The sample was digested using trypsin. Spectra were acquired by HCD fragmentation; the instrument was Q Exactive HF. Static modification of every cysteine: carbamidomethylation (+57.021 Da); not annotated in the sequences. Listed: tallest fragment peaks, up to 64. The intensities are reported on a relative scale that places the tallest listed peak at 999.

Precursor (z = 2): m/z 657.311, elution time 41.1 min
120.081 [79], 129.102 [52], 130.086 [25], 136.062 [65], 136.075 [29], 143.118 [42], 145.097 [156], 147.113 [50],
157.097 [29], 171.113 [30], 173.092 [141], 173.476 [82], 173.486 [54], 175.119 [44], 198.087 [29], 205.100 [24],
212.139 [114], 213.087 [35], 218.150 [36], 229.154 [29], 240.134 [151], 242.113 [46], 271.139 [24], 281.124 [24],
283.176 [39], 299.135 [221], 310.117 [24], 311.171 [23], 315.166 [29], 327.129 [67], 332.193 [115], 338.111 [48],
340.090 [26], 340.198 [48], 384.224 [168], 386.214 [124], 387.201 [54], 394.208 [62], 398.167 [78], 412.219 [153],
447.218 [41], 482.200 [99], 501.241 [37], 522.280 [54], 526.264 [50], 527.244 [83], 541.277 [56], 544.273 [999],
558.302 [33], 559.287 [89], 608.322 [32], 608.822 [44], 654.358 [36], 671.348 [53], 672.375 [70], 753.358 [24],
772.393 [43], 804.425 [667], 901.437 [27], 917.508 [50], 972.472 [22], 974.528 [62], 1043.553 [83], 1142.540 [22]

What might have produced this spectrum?
1. TAS[+79.9663]GIFLPDNAK - 99%

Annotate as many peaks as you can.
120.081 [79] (immonium F), 129.102 [52] (y1-H2O), 130.086 [25] (y1-NH3), 136.062 [65] (unknown), 136.075 [29] (unknown), 143.118 [42] (internal GI-CO), 145.097 [156] (a2), 147.113 [50] (y1),
157.097 [29] (unknown), 171.113 [30] (internal GI), 173.092 [141] (b2), 173.476 [82] (unknown), 173.486 [54] (unknown), 175.119 [44] (unknown), 198.087 [29] (unknown), 205.100 [24] (unknown),
212.139 [114] (unknown), 213.087 [35] (internal PD), 218.150 [36] (y2), 229.154 [29] (unknown), 240.134 [151] (unknown), 242.113 [46] (b3-H3PO4), 271.139 [24] (unknown), 281.124 [24] (unknown),
283.176 [39] (unknown), 299.135 [221] (b4-H3PO4), 310.117 [24] (unknown), 311.171 [23] (unknown), 315.166 [29] (y3-NH3), 327.129 [67] (internal PDN), 332.193 [115] (y3), 338.111 [48] (internal S[+79.9663]GI),
340.090 [26] (b3), 340.198 [48] (unknown), 384.224 [168] (unknown), 386.214 [124] (unknown), 387.201 [54] (unknown), 394.208 [62] (unknown), 398.167 [78] (internal PDNA), 412.219 [153] (b5-H3PO4),
447.218 [41] (y4), 482.200 [99] (unknown), 501.241 [37] (unknown), 522.280 [54] (y10-H3PO4++), 526.264 [50] (y5-H2O), 527.244 [83] (y5-NH3), 541.277 [56] (unknown), 544.273 [999] (y5),
558.302 [33] (unknown), 559.287 [89] (b6-H3PO4), 608.322 [32] (parent-H3PO4++), 608.822 [44] (parent-H3PO4++ 13C), 654.358 [36] (unknown), 671.348 [53] (unknown), 672.375 [70] (b7-H3PO4), 753.358 [24] (unknown),
772.393 [43] (unknown), 804.425 [667] (y7), 901.437 [27] (unknown), 917.508 [50] (y8), 972.472 [22] (unknown), 974.528 [62] (y9), 1043.553 [83] (y10-H3PO4), 1142.540 [22] (unknown)

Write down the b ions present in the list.
b2 and b3.

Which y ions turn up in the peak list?
y1, y2, y3, y4, y5, y7, y8 and y9.

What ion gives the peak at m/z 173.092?
The peak at m/z 173.092 is assigned to b2, which represents the first 2 residues (TA), charge 1+.

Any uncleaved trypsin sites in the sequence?
Zero missed sites.